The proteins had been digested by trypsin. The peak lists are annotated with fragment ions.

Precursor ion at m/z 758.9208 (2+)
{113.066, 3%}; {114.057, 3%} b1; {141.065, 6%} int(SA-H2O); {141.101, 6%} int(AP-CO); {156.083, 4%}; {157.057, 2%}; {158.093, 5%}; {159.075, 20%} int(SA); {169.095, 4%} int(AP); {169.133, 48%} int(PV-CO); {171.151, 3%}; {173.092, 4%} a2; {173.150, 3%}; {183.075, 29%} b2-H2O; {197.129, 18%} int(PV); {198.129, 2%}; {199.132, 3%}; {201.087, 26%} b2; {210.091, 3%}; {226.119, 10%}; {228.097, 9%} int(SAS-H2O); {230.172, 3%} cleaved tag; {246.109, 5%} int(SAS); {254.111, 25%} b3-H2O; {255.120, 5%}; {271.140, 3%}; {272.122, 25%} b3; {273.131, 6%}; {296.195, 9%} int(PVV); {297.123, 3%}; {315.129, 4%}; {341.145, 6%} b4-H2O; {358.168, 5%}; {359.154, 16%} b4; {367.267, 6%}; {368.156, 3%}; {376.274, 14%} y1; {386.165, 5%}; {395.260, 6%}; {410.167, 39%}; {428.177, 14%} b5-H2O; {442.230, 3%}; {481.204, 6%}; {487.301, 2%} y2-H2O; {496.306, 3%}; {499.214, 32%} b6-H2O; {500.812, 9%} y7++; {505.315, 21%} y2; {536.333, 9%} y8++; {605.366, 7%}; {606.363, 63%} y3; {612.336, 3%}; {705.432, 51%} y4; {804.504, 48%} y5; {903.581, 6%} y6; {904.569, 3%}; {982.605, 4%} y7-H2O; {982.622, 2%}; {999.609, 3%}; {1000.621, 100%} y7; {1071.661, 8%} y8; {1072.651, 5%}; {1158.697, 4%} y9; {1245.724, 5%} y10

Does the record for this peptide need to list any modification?
Yes. On the peptide: acetylation on the N-terminus and a TMT 6/10/11-plex tag on K13.

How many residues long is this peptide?
13 residues long.

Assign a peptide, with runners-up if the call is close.
[Acetyl]-ASASSAPVVVTEK[TMT6plex], probability 0.99

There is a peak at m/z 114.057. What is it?
The signal at m/z 114.057 is annotated b1: the first residue (A), charge 1+.

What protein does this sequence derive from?
Uncharacterized protein (HaLaN_25103, A0A699ZZP4, Haematococcus lacustris), residues 2 to 14.

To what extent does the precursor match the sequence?
The mass error is -5.1 ppm, as the calculated m/z is 758.9246.

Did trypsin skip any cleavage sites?
Count: 0.